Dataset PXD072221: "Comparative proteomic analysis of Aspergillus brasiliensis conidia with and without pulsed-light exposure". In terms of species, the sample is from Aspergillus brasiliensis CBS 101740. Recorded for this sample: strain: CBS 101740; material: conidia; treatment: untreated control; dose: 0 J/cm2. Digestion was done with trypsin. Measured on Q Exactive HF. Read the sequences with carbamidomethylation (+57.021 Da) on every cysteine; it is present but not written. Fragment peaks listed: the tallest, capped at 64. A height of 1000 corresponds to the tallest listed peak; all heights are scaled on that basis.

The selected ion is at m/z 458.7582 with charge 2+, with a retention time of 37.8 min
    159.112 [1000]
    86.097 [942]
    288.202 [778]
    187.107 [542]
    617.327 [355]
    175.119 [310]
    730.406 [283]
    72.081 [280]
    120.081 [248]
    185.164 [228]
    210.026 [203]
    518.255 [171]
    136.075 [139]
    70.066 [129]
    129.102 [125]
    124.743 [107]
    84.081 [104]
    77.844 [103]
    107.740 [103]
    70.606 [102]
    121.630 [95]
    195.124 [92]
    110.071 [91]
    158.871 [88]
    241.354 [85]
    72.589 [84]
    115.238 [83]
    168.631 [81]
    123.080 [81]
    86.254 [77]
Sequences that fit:
* SVLVDDIR (0.99)
Formula: C39H69N11O14; Calculated mass: 915.5025 Da; Error: -0.8 ppm; Intensity explained: 66%; Cleavages seen: 5 of 7; Source protein: Hydantoinase B/oxoprolinase domain-containing protein (ASPBRDRAFT_173442, A0A1L9UNB9); Location: 622-629
Peak annotations:
* 175.119 = y1
* 288.202 = y2
* 518.255 = y4
* 617.327 = y5
* 730.406 = y6
* 187.107 = b2
* 159.112 = a2
* 72.081 = immonium V
* 86.097 = immonium L/I